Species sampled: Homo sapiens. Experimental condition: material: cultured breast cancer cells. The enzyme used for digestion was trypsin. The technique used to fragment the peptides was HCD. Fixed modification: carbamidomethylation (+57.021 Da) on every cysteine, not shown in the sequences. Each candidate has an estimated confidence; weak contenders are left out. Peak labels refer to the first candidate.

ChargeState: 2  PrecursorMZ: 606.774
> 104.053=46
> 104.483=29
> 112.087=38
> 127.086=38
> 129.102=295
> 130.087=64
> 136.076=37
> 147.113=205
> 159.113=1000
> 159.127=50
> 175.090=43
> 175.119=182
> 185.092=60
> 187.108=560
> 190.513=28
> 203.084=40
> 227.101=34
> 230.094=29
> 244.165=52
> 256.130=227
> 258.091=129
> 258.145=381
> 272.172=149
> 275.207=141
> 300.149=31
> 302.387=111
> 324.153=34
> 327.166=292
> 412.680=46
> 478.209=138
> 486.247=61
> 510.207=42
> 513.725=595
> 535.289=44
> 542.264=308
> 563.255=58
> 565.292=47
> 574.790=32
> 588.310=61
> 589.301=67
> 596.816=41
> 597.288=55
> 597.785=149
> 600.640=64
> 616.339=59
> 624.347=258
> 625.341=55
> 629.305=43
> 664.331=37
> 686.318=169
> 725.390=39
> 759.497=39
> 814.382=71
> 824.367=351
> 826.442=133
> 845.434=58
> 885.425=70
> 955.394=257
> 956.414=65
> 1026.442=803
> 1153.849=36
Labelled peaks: y1 at 147.113, y2 at 275.207, y4 at 535.289, y5 at 664.331, y6 at 824.367, y6(2+) at 412.680, y7 at 955.394, y7(2+) at 478.209, y8 at 1026.442, y8(2+) at 513.725, y9(2+) at 563.255, b2 at 187.108, b3 at 258.145, y1-H2O at 129.102, y1-NH3 at 130.087, y5-NH3(2+) at 324.153, a2 at 159.113, internal-AM-CO at 175.090, internal-AM at 203.084, imm. M at 104.053
Candidate sequences: {"SVAMCEMEKK": 0.99}
Chemical formula: C48H85N13O17S3; Monoisotopic mass: 1211.5349 Da; Source protein: Rho-associated protein kinase 1 (ROCK1, Q13464); Residues: 710-719; Precursor neutral mass: 1211.533 Da